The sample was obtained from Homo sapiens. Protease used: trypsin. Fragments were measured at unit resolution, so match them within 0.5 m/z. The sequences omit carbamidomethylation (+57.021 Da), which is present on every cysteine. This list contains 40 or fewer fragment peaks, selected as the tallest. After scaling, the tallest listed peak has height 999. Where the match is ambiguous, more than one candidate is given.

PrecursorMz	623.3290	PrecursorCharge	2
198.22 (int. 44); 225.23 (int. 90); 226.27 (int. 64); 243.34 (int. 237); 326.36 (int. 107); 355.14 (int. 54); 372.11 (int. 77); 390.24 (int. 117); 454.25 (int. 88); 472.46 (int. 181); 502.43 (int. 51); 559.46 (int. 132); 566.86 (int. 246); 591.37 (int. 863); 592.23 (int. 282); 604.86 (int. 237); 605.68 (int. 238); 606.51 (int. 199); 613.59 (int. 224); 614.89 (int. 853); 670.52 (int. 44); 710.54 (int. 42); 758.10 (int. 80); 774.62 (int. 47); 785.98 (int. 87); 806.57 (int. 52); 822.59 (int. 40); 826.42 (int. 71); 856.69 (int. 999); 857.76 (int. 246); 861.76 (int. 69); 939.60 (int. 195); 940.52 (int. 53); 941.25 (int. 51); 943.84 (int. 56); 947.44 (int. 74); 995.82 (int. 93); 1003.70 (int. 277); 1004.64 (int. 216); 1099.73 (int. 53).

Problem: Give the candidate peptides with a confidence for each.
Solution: NKM[Oxidation]PSLSPIDK, almost certain

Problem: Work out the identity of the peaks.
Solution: b(2)-18 at 225.23, b(2) at 243.34, b(3) at 390.24, y(4) at 472.46, y(9)(2+) at 502.43, y(5) at 559.46, b(6)-17 at 670.52, b(7) at 774.62, y(8) at 856.69, y(8) M+1 at 857.76, y(9) at 1003.70, y(9) M+1 at 1004.64, b(10) at 1099.73

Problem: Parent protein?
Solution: Unconventional myosin-Ib (MYO1B, O43795), residues 887 to 897.

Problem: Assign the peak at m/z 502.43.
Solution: m/z 502.43 corresponds to y(9)(2+), i.e. the last 9 residues (MPSLSPIDK), charge 2+.